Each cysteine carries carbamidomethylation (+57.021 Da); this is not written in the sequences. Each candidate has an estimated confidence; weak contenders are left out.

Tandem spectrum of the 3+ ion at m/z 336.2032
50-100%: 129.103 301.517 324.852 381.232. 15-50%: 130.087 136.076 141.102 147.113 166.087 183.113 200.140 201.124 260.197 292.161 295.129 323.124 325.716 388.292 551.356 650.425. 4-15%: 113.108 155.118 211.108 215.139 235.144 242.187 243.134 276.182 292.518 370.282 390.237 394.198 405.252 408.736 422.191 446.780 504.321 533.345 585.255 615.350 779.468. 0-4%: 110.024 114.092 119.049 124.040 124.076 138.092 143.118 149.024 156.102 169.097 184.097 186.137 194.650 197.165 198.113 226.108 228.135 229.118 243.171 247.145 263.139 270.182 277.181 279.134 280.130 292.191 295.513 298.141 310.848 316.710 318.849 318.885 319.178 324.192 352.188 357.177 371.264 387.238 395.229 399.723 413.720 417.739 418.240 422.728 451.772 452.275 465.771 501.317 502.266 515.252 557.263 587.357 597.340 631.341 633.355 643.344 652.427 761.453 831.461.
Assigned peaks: 381.23 y6-H2O++, 129.10 y1-H2O+, 551.36 y4+, 200.14 a2+, 260.20 y2+, 136.08 Y immonium, 325.72 y5++, 147.11 y1+, 388.29 y3+, 201.12 internal-EV-CO, 650.43 y5+, 130.09 y1-NH3+, 211.11 b2-NH3+, 276.18 y4++, 390.24 y6++, 215.14 internal-IE-CO, 242.19 y2-H2O+, 243.13 internal-IE, 235.14 internal-VY-CO, 370.28 y3-H2O+, 405.25 internal-YKL, 779.47 y6+, 504.32 internal-VYKL, 533.35 y4-H2O+, 446.78 y7++, 228.14 b2+, 229.12 internal-EV, 263.14 internal-VY, 357.18 b3+, 371.26 y3-NH3+, 186.14 y3-NH3++, 761.45 y6-H2O+, 194.65 y3++, 243.17 y2-NH3+
Matches:
#1 NIEVYKLK	confident
Modified residues: none | Formula: C47H79N11O13 | Explained intensity: 56% | Bonds covered: 7 of 7 | Stretches of unproven order: none

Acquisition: The sample was prepared from Homo sapiens. The proteins were cleaved with trypsin. Tandem mass spectra were obtained by HCD.